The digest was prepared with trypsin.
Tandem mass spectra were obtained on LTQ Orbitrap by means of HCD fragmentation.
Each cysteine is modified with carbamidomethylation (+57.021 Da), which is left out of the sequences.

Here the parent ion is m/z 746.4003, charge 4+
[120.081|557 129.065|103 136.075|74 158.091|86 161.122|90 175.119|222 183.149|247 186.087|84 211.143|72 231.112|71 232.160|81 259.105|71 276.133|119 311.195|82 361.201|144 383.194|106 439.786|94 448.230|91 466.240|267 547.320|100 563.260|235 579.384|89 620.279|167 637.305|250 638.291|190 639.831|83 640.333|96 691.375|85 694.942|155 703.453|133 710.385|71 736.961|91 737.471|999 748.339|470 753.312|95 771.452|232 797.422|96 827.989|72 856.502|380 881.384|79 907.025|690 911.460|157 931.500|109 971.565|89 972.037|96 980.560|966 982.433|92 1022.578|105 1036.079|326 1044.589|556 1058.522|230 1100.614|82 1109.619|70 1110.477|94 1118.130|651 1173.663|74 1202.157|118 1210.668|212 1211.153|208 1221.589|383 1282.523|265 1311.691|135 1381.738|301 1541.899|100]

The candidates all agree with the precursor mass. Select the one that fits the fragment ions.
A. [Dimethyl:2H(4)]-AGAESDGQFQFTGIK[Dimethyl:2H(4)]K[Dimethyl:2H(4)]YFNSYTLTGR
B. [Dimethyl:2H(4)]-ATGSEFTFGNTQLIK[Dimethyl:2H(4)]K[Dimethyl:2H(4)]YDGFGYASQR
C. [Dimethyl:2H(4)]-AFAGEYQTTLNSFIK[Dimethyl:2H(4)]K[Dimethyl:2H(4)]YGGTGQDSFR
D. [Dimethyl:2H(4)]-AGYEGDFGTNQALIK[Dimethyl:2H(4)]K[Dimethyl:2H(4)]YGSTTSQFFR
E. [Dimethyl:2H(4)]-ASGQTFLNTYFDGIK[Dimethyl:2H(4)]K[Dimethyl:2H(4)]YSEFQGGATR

[Dimethyl:2H(4)]-AGAESDGQFQFTGIK[Dimethyl:2H(4)]K[Dimethyl:2H(4)]YFNSYTLTGR, labeled A. Compare the matched b and y ions: 26 for A, 1 for B, 2 for C, 2 for D and 2 for E.

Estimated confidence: 0.90
Assigned peaks:
y1	175.12
y5	547.32
y6	710.39
y7	797.42
y8	911.46
y9	1058.52
y10	1221.59
y11	1381.74
y11(2+)	691.38
y12	1541.90
y12(2+)	771.45
y13(2+)	827.99
y14(2+)	856.50
y15(2+)	907.03
y16(2+)	980.56
y17(2+)	1044.59
y18(2+)	1118.13
y20(2+)	1210.67
y22(2+)	1311.69
b2	161.12
b3	232.16
b4	361.20
b5	448.23
b6	563.26
b7	620.28
b8	748.34
y1-NH3	158.09
y16-H2O(2+)	971.57
y16-NH3(2+)	972.04
y17-NH3(2+)	1036.08
y18-NH3(2+)	1109.62
y20-NH3(2+)	1202.16
int. GA	129.07
int. GQ	186.09
int. QF	276.13
imm F	120.08
imm Y	136.08